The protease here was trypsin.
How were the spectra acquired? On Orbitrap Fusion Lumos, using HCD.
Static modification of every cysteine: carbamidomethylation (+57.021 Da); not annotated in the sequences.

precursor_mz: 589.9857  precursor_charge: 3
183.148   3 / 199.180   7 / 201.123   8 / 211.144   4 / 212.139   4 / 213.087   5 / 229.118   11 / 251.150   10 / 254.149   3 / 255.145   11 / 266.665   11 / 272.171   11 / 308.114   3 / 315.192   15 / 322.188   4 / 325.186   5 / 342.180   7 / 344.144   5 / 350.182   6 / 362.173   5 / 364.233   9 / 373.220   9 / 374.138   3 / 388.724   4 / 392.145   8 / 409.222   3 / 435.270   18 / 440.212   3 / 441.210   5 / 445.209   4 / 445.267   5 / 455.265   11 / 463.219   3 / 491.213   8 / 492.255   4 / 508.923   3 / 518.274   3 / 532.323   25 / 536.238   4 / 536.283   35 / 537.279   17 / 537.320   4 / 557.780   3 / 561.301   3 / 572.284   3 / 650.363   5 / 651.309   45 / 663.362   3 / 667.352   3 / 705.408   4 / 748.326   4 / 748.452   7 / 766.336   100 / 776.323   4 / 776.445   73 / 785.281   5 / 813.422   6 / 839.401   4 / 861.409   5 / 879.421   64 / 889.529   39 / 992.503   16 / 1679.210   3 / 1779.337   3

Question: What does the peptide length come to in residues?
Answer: 15 amino acid residues.

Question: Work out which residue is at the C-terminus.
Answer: Arginine, symbol R.

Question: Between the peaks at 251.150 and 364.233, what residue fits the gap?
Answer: A difference of 113.083 is observed; it matches leucine or isoleucine (L/I), residue mass 113.084.

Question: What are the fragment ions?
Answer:
- 272.171: y2
- 373.220: y3
- 536.283: y4
- 651.309: y5
- 766.336: y6
- 879.421: y7
- 440.212: y7(2+)
- 992.503: y8
- 251.150: b2
- 364.233: b3
- 435.270: b4
- 532.323: b5
- 266.665: b5(2+)
- 315.192: b6(2+)
- 776.445: b7
- 388.724: b7(2+)
- 889.529: b8
- 445.267: b8(2+)
- 255.145: y2-17
- 518.274: y4-18
- 748.326: y6-18
- 861.409: y7-18
- 748.452: a7
- 201.123: internal-LD-28
- 229.118: internal-LD
- 322.188: internal-HLA
- 342.180: internal-PPF
- 344.144: internal-LDD
- 362.173: internal-YTP
- 455.265: internal-PPFL

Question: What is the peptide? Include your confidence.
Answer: LHLAPPFLLDDYTPR, probability 99%

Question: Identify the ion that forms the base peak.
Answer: It is y6 at m/z 766.336: the last 6 residues (DDYTPR), charge 1+.

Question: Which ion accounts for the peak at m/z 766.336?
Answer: m/z 766.336 corresponds to y6, i.e. the last 6 residues (DDYTPR), charge 1+.

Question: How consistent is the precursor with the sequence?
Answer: The expected m/z is 589.9858, making the error -0.2 ppm.

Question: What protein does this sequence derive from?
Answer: Radical SAM core domain-containing protein (CTHT_0030640, G0S444, Chaetomium thermophilum), residues 48 to 62.